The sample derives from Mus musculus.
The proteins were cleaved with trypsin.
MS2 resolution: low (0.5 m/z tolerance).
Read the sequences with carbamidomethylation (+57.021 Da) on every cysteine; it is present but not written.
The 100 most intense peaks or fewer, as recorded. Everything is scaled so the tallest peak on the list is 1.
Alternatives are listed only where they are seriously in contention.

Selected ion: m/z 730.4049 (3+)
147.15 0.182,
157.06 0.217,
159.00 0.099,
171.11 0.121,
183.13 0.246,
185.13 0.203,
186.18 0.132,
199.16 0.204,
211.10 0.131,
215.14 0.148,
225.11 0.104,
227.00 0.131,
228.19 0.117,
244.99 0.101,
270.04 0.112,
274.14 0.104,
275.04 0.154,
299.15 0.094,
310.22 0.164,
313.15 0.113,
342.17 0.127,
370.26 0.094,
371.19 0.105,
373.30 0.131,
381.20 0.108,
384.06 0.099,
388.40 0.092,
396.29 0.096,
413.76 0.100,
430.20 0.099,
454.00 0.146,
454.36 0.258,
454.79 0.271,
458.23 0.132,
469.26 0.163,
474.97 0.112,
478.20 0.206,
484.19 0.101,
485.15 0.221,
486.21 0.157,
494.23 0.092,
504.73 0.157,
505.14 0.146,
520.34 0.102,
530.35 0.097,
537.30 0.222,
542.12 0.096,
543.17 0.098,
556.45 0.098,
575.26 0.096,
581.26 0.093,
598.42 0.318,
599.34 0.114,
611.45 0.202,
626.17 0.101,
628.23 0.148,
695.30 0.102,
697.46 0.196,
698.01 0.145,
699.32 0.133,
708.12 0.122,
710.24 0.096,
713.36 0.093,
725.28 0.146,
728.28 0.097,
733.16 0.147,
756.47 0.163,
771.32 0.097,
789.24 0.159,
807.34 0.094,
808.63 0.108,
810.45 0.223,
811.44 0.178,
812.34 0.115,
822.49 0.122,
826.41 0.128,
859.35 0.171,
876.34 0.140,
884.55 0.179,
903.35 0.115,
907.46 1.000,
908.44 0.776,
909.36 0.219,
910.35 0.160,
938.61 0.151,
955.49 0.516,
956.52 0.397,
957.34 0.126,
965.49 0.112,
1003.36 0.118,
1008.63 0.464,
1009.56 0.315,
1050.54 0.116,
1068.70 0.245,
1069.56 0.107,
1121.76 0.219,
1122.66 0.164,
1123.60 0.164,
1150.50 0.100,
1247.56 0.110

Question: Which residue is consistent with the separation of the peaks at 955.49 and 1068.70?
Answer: The observed gap, 113.21, agrees with the residue mass of leucine or isoleucine (L/I), 113.08.

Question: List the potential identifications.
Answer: ALKANLGGTEILTPLCNIYK (prob. 0.99)

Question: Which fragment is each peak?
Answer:
y_7+	907.46
b_10+	955.49
y_8+	1008.63
b_10+ isotope	956.52
y_8+ isotope	1009.56
b_11+	1068.70
y_6+	810.45
y_4+	537.30
y_9+	1121.76
b_2+	185.13
b_6+	611.45
y_5+ or a_8+	697.46
y_1+	147.15
y_2+	310.22
y_9+ isotope	1122.66
y_12++	733.16
y_18++	1003.36
b_11+ isotope	1069.56
y_4-NH3+	520.34
b_9++	413.76

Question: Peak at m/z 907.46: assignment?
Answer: m/z 907.46 is y_7+: the last 7 residues (PLCNIYK), charge 1+.

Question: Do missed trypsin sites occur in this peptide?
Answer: 1 (after K3).

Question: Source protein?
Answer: von Willebrand factor A domain-containing protein 5A (Vwa5a, Q99KC8), residues 359 to 378.

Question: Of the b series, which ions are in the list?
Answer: b2, b6, b9, b10 and b11.